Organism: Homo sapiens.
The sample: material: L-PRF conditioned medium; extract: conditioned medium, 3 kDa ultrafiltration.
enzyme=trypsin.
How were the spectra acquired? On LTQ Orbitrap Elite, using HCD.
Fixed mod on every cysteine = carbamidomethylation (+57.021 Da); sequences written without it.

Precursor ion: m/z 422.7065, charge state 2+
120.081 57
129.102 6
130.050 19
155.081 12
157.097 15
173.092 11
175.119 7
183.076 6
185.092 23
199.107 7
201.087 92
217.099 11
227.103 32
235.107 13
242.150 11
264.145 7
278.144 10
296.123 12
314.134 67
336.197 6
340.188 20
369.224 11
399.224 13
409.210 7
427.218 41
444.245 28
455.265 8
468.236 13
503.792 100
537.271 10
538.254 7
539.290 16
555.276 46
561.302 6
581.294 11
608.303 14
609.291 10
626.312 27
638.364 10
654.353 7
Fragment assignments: 185.092 is b_2; 314.134 is b_3; 427.218 is b_4; 555.276 is b_5; 626.312 is b_6; 201.087 is y_2-H2O; 296.123 is b_3-H2O; 409.210 is b_4-H2O; 537.271 is b_5-H2O; 538.254 is b_5-NH3; 608.303 is b_6-H2O; 609.291 is b_6-NH3; 157.097 is a_2; 399.224 is a_4; 199.107 is int. PE-CO; 227.103 is int. PE; 242.150 is int. LQ; 340.188 is int. PEL
Assignment: SPELQAEA (prob. 0.95)
Mods: none | Formula: C35H57N9O15 | Calculated monoisotopic mass: 843.3974 Da | Mass error: +1.2 ppm | Backbone bonds with an ion: 5 of 7 | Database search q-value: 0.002 | Termini: one end was not made by the enzyme